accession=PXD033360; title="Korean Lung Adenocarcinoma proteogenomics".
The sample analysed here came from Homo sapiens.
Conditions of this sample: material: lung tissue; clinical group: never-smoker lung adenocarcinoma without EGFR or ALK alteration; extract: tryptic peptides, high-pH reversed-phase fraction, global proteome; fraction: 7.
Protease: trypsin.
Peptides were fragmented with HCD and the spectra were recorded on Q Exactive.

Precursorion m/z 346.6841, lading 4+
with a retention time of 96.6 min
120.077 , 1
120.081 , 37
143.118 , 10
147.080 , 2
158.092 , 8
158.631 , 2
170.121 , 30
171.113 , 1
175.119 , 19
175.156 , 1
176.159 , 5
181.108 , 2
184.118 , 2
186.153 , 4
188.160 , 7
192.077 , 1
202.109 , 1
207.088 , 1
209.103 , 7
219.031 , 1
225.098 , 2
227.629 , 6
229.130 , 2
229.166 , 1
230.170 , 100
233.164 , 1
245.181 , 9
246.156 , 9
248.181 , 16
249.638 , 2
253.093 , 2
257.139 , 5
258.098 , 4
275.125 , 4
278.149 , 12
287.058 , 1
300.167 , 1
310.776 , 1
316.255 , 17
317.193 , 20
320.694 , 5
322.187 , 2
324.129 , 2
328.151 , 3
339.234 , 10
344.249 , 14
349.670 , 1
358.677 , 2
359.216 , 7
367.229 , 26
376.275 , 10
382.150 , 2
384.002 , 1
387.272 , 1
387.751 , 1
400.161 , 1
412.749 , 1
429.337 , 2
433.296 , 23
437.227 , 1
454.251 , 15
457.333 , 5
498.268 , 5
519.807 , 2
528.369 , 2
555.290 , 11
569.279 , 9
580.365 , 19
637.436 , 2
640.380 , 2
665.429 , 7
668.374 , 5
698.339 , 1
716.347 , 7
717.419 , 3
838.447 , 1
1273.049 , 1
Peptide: [+229.1629]-HMGLFDHAAR
How sure: almost certain
Runners-up: none
Chemical formula: C58[13C]4H95N18[15N]O15S; Mass error: -0.5 ppm
Interpreted peaks:
imm. F	120.081
y1-NH3	158.092
y1	175.119
b1²⁺	184.118
y4²⁺	227.629
y2-NH3	229.130
intact tag	230.170
y2	246.156
b2²⁺	249.638
b3²⁺	278.149
y3-NH3	300.167
y3	317.193
DHA internal	324.129
a1	339.234
y6-H2O²⁺	349.670
y6²⁺	358.677
b1	367.229
FDH internal	400.161
y4-NH3	437.227
y4	454.251
b2	498.268
b3	555.290
y5	569.279
a4	640.380
b4	668.374
y6-H2O	698.339
y6	716.347